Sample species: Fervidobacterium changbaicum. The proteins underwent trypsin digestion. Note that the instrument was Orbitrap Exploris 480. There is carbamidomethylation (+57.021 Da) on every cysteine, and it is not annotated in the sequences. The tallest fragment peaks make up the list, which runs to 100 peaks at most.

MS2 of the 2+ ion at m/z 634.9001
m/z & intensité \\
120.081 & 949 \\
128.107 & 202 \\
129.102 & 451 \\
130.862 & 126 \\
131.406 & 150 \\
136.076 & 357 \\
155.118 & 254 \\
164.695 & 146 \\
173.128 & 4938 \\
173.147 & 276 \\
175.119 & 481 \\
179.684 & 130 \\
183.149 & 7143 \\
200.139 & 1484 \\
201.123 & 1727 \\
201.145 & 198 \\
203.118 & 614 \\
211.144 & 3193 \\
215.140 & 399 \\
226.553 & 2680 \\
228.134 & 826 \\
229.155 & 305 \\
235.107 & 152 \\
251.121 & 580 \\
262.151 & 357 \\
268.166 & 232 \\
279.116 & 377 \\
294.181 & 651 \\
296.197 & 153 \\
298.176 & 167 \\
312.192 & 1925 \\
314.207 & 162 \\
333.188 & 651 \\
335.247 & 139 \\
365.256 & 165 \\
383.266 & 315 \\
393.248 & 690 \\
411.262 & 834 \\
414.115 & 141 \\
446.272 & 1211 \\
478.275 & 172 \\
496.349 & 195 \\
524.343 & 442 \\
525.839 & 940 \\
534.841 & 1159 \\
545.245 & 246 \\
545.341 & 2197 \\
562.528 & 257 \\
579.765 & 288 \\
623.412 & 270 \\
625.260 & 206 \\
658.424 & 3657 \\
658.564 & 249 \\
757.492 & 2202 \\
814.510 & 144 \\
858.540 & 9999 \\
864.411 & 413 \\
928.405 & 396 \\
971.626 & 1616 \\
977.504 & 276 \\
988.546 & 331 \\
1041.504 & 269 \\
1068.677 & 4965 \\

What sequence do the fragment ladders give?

Since the precursor at m/z 634.9001 has charge 2+, its neutral mass is 1267.786 Da.

Starting from water plus a proton (19.018), the y series reads from the C-terminus:
y1 175.119: +156.101 = R
y2 262.151: +87.032 = S
y3 333.188: +71.037 = A
y4 446.272: +113.084 = L/I
y5 545.341: +99.069 = V
y6 658.424: +113.083 = L/I
y7 757.492: +99.068 = V
y8 858.540: +101.048 = T
y9 971.626: +113.086 = L/I
y10 1068.677: +97.051 = P
Delta (MH+ - last y): 200.12 = possibly L/I + S, or T + V (order not shown)

b ladder, starting at 1.007 for a proton, read from the N-terminus:
b2 201.123: +200.116 = possibly L/I + S, or T + V (order not shown)
b3 298.176: +97.053 = P
b4 411.262: +113.086 = L/I

Result: <gap 200.116>PLTVLVLASR, incomplete where a mass is shown. L = Leu or Ile.

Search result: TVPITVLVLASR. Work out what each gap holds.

The gap of 200.116 is TV, calculated 200.116.
Peptide mass: 1267.786 Da (calculated).

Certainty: very strong
Fragment assignments: 858.540 = y8; 183.149 = int(PI-CO); 1068.677 = y10; 173.128 = a2; 658.424 = y6; 211.144 = int(PI); 757.492 = y7; 545.341 = y5; 312.192 = int(PIT); 201.123 = b2; 971.626 = y9; 446.272 = y4; 534.841 = y10(2+); 525.839 = y10-H2O(2+); 411.262 = b4; 393.248 = b4-H2O; 294.181 = int(PIT-H2O); 333.188 = y3; 175.119 = y1; 524.343 = int(PITVL); 215.140 = int(IT); 262.151 = y2; 383.266 = a4; 623.412 = int(PITVLV); 298.176 = b3; 314.207 = int(ITV); 296.197 = int(ITV-H2O)